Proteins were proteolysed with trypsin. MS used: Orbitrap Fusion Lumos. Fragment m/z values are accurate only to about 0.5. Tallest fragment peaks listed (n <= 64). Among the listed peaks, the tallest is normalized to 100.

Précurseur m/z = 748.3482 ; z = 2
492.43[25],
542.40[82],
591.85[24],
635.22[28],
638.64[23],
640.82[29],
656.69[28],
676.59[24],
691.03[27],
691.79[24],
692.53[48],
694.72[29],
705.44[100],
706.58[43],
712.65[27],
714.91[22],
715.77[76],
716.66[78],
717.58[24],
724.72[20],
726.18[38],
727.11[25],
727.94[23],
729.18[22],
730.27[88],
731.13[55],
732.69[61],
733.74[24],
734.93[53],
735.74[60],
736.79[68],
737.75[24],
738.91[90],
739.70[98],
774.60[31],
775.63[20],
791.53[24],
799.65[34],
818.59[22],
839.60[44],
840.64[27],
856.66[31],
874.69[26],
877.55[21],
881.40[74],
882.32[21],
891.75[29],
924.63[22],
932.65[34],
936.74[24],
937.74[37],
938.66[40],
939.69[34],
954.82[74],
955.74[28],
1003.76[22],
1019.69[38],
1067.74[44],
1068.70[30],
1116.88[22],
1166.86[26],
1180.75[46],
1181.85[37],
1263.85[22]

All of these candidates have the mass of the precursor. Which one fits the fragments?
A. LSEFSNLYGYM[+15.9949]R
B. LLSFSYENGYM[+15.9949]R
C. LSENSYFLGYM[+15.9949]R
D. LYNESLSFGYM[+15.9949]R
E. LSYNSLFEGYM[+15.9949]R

Option A.

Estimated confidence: 0.99
Fragment ions: y4 (542.40) | y5 (705.44) | y5 M+1 (706.58) | precursor-H2O++ (739.70) | b7 (791.53) | y6 (818.59) | y7 (932.65) | b8-H2O (936.74) | y8 (1019.69) | y9 (1166.86)